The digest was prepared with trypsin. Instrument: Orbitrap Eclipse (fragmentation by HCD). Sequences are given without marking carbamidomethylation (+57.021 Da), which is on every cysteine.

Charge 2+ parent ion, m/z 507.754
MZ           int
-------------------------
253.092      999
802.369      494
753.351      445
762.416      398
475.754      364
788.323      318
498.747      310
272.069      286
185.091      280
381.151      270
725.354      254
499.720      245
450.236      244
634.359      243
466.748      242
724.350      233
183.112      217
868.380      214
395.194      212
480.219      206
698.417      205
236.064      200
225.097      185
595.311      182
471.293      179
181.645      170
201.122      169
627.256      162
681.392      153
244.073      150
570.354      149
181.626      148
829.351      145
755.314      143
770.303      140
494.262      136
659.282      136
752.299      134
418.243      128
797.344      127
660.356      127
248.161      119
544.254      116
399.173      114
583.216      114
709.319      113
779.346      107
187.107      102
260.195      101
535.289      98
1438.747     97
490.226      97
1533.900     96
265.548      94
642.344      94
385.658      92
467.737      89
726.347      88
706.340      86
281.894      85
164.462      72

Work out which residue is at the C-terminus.
Lysine, K.

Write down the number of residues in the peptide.
8 residues long.

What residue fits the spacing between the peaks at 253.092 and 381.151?
A gap of 128.059 fits glutamine (Q), residue mass 128.059.

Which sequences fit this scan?
DHQVM(ox)QLK (high)

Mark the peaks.
225.097: a(2)
253.092: b(2)
260.195: y(2)
381.151: b(3)
418.243: y(7)-CH4SO++
450.236: y(7)++
471.293: y(4)-CH4SO
475.754: parent-CH4SO++
480.219: b(4)
498.747: parent-H2O++
535.289: y(4)
627.256: b(5)
634.359: y(5)
698.417: y(6)-CH4SO
755.314: b(6)
762.416: y(6)

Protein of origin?
Glycerol-3-phosphate O-acyltransferase 2 (GPT2, P36148), residues 424 to 431.

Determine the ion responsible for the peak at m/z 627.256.
At m/z 627.256 the ion is b(5), which denotes the first 5 residues (DHQVM), charge 1+.

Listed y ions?
y2, y4, y5, y6 and y7.

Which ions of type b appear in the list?
b2, b3, b4, b5 and b6.